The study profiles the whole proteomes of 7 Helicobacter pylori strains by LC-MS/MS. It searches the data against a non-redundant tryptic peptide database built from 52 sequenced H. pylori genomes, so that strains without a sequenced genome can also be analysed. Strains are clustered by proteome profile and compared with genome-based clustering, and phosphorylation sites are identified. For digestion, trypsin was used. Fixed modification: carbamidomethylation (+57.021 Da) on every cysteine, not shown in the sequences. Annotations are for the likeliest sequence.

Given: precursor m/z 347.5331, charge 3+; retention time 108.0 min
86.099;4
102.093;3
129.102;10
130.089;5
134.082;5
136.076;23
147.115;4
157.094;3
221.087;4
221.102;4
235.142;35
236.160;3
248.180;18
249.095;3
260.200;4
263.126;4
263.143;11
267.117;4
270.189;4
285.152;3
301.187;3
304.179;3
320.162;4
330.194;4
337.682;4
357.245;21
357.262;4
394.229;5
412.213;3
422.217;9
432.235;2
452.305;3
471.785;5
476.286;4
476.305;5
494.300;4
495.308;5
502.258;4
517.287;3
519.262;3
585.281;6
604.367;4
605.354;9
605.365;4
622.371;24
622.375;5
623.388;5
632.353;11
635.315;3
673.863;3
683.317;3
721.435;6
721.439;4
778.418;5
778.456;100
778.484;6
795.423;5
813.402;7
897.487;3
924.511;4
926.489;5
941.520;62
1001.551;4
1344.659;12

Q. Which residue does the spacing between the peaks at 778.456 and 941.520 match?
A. The distance between the peaks is 163.064, which fits the residue mass of tyrosine (Y), 163.063.

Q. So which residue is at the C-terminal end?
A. Lysine, i.e. K.

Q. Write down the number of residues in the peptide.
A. Length: 9 residues.

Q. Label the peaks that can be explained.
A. y1 (147.115); y2 (260.200); y3 (357.245); y4 (494.300); y5 (622.371); y6 (721.435); y7 (778.456); y8 (941.520); b2 (263.143); b3 (320.162); y1-H2O (129.102); y8-NH3 (924.511); a2 (235.142); int GVQH (422.217); imm L/I (86.099); imm Y (136.076)

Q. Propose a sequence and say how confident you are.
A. VYGVQHPIK
Assignment confidence: 0.99

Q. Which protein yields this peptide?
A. Ribonucleoside-diphosphate reductase subunit beta (nrdB, P55983, Helicobacter pylori), residues 300 to 308.

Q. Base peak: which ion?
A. The peak at m/z 778.456 comes from y7, that is, the last 7 residues (GVQHPIK), charge 1+.